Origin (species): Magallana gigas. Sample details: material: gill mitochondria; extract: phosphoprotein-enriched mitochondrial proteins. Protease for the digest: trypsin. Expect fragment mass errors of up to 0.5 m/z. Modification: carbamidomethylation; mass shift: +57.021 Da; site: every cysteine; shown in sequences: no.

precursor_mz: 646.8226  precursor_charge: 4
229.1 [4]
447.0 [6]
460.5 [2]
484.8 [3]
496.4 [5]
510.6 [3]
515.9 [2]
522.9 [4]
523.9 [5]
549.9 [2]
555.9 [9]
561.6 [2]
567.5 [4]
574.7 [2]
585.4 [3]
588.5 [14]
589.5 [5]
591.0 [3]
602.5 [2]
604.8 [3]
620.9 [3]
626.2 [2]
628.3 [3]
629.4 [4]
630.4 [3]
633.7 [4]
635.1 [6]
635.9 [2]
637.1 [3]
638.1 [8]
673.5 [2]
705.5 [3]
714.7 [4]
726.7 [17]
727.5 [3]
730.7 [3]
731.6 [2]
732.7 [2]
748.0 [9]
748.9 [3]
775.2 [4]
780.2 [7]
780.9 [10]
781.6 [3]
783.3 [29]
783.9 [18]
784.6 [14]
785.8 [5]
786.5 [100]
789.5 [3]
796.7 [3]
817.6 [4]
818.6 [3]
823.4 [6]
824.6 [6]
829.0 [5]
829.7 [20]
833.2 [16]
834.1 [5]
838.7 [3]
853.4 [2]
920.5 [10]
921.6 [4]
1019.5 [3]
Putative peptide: VEDFKDSVVNYLEQLMENQKR (90%)
Modifications: none
Error: -1.0 ppm
Matched intensity: 48%
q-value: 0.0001
Order taken from the database: V1-E2, F4-V8, Y11-L12, E13-R21
Assigned peaks: {"229.1": "b2", "555.9": "y13^3", "588.5": "y9^2", "705.5": "b12^2", "726.7": "y11^2", "748.0": "y18^3", "783.3": "y12^2", "786.5": "y19^3", "833.2": "y13^2", "920.5": "b8", "921.6": "b8 iso1", "1019.5": "b9"}